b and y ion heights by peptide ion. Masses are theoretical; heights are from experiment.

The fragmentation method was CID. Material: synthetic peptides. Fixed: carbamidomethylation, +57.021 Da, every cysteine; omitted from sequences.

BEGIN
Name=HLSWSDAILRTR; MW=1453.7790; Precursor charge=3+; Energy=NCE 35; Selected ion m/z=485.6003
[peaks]
169.5948 | 0.01 = b(3)++
175.1190 | 0.01 = y(1)
216.6375 | 0.01 = y(3)++
251.1503 | 0.34 = b(2)
262.6344 | 0.01 = b(4)++
273.1795 | 0.01 = y(4)++
276.1666 | 0.01 = y(2)
329.7216 | 0.01 = y(5)++
338.1823 | 0.02 = b(3)
365.2401 | 0.55 = y(6)++
399.1825 | 0.01 = b(7)++
422.7536 | 0.01 = y(7)++
432.2677 | 0.01 = y(3)
466.2696 | 0.05 = y(8)++
512.2665 | 0.01 = b(9)++
524.2616 | 0.01 = b(4)
545.3518 | 0.02 = y(4)
559.3093 | 0.13 = y(9)++
590.3171 | 0.02 = b(10)++
602.8253 | 1.00 = y(10)++
611.2936 | 0.01 = b(5)
640.8409 | 0.03 = b(11)++
659.3673 | 0.66 = y(11)++
726.3206 | 0.12 = b(6)
729.4730 | 0.04 = y(6)
797.3577 | 0.02 = b(7)
844.4999 | 0.01 = y(7)
910.4418 | 0.01 = b(8)
END

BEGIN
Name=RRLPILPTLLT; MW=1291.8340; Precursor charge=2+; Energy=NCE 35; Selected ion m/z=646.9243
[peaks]
233.1496 | 0.03 = y(2)
313.2095 | 0.03 = b(2)
346.2336 | 0.01 = y(3)
375.2609 | 0.04 = b(6)++
423.7873 | 0.03 = b(7)++
426.2935 | 0.05 = b(3)
447.2813 | 0.02 = y(4)
474.3111 | 0.16 = b(8)++
523.3463 | 0.04 = b(4)
530.8531 | 0.66 = b(9)++
544.3341 | 0.12 = y(5)
568.8737 | 0.09 = y(10)++
587.3951 | 1.00 = b(10)++
636.4304 | 0.10 = b(5)
657.4182 | 0.01 = y(6)
749.5145 | 0.13 = b(6)
846.5672 | 0.01 = b(7)
867.5550 | 0.03 = y(8)
947.6149 | 0.01 = b(8)
980.6390 | 0.04 = y(9)
1060.6990 | 0.10 = b(9)
1136.7401 | 0.01 = y(10)
1173.7831 | 0.02 = b(10)
END

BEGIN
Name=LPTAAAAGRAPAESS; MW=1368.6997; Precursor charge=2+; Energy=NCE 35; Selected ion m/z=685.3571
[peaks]
193.0819 | 0.01 = y(2)
211.1441 | 0.02 = b(2)
312.1918 | 0.04 = b(3)
322.1245 | 0.02 = y(3)
359.1799 | 0.01 = y(7)++
383.2289 | 0.07 = b(4)
393.1616 | 0.01 = y(4)
405.2350 | 0.01 = b(9)++
423.2092 | 0.01 = y(9)++
440.7536 | 0.02 = b(10)++
454.2660 | 0.17 = b(5)
458.7278 | 0.01 = y(10)++
489.2800 | 0.05 = b(11)++
490.2144 | 0.52 = y(5)
494.2463 | 0.01 = y(11)++
525.3031 | 0.32 = b(6)
529.7649 | 0.01 = y(12)++
561.2515 | 0.28 = y(6)
580.2888 | 0.10 = y(13)++
589.3198 | 0.58 = b(13)++
596.3402 | 0.29 = b(7)
628.8151 | 0.29 = y(14)++
632.8359 | 0.70 = b(14)++
653.3617 | 0.09 = b(8)
717.3526 | 0.14 = y(7)
774.3741 | 0.97 = y(8)
809.4628 | 0.42 = b(9)
845.4112 | 0.69 = y(9)
880.4999 | 1.00 = b(10)
916.4483 | 0.71 = y(10)
977.5527 | 0.02 = b(11)
987.4854 | 0.37 = y(11)
1048.5898 | 0.15 = b(12)
1058.5225 | 0.15 = y(12)
1159.5702 | 0.16 = y(13)
1177.6324 | 0.15 = b(13)
1256.6229 | 0.01 = y(14)
1264.6644 | 0.01 = b(14)
END

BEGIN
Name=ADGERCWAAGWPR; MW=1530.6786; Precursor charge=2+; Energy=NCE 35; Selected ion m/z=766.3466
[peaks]
244.0928 | 0.01 = b(3)
272.1717 | 0.01 = y(2)
345.1372 | 0.01 = b(6)++
373.1354 | 0.01 = b(4)
422.2166 | 0.01 = y(7)++
438.1769 | 0.01 = b(7)++
458.2510 | 0.01 = y(3)
502.2320 | 0.01 = y(8)++
509.2140 | 0.01 = b(9)++
515.2725 | 0.01 = y(4)
529.2365 | 0.01 = b(5)
580.2825 | 0.07 = y(9)++
586.3096 | 0.02 = y(5)
630.7643 | 0.01 = b(11)++
657.3467 | 0.02 = y(6)
673.3146 | 1.00 = y(11)++
679.2908 | 0.01 = b(12)++
689.2672 | 0.01 = b(6)
730.8281 | 0.01 = y(12)++
843.4260 | 0.02 = y(7)
875.3464 | 0.01 = b(7)
946.3836 | 0.01 = b(8)
1003.4567 | 0.03 = y(8)
1017.4207 | 0.01 = b(9)
1074.4421 | 0.02 = b(10)
1159.5577 | 0.01 = y(9)
1260.5215 | 0.03 = b(11)
1288.6003 | 0.01 = y(10)
1357.5742 | 0.01 = b(12)
END